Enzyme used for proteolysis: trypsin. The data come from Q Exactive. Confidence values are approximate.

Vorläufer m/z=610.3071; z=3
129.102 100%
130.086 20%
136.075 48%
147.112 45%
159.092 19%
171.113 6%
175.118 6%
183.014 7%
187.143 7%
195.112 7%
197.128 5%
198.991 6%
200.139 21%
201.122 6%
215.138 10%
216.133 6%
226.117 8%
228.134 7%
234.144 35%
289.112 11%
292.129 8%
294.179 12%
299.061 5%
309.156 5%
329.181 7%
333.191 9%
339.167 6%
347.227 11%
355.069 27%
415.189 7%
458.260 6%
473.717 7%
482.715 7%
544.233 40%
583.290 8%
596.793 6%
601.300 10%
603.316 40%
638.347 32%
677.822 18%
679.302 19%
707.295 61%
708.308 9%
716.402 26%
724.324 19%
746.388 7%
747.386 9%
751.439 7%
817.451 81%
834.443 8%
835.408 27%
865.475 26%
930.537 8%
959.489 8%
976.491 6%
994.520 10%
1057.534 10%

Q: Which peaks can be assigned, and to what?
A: y1 147.112, y2 234.144, y3 347.227, y5 638.347, y6 751.439, y7 865.475, y8 994.520, b3 415.189, b4 544.233, b5 707.295, b7^2 482.715, b10^2 677.822, y1-H2O 129.102, y1-NH3 130.086, y2-H2O 216.133, y4-NH3 458.260, b7-H2O^2 473.717, a5 679.302, internal NL-CO 200.139, internal LS 201.122, internal NL 228.134, internal YQ 292.129, internal QLS 329.181, immonium Y 136.075

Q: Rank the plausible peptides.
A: REEEYKENLYQLSK
How sure: confident, 99%

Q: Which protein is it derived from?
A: Ribosome assembly factor MRT4 (MRT4, P33201), residues 81 to 94.